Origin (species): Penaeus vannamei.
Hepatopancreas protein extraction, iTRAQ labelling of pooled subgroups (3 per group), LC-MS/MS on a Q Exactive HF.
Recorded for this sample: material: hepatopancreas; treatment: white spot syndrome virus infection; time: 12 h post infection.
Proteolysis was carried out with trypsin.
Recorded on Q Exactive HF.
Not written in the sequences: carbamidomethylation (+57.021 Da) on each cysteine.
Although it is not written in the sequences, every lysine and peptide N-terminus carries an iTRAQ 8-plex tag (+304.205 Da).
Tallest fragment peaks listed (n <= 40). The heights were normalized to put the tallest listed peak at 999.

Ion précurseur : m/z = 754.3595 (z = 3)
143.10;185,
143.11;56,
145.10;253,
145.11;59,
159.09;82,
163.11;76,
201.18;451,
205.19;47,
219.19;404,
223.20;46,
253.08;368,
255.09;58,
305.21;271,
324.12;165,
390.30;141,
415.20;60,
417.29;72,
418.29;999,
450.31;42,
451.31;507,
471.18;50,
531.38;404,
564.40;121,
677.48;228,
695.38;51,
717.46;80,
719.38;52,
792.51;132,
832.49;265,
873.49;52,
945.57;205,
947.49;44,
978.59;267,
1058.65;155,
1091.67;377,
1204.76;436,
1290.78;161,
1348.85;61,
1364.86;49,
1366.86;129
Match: DAEVVEVWMDDTSASFR
Conf.: 0.40
Alternative assignments: LCCRPCPSVFESTSTR [0.05]
The fragments do not clearly separate these candidates.
Peak annotations for the first candidate:
- imm W, 159.09
- b4, 719.38
- b6, 947.49